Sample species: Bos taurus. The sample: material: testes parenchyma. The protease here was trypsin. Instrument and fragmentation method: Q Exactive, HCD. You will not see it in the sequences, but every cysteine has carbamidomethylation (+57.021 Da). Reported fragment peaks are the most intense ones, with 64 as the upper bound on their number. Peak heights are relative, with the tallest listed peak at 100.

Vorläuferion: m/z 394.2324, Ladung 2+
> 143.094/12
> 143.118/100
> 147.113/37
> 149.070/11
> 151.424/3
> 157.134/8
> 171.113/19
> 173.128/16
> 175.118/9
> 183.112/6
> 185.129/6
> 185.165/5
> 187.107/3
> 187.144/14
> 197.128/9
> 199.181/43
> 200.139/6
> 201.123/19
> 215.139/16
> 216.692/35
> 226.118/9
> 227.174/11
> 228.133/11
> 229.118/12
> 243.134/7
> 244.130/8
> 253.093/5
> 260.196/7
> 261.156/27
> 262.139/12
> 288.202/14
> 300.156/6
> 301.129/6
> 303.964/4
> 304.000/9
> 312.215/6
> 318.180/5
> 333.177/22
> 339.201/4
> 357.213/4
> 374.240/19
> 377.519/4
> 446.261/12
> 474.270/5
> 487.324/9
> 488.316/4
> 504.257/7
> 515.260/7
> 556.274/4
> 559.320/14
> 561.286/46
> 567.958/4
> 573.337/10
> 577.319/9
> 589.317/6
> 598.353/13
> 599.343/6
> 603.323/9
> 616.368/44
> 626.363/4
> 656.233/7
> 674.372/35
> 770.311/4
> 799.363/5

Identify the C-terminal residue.
K, lysine.

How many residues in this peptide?
The peptide has 7 residues.

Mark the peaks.
561.286 (y5); 199.181 (a2); 147.113 (y1); 674.372 (y6); 333.177 (y3); 262.139 (y2); 446.261 (y4); 227.174 (b2); 244.130 (y2-H2O); 300.156 (int(DIA))

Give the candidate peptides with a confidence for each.
  LLDIADK [confident]

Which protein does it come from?
Replication factor C subunit 4 (RFC4, A0A3Q1M190), residues 211 to 217.

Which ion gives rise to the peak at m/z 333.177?
The identity of the m/z 333.177 peak is y3: the last 3 residues (ADK), charge 1+.

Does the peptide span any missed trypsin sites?
Zero missed sites.

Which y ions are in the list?
y1, y2, y3, y4, y5 and y6.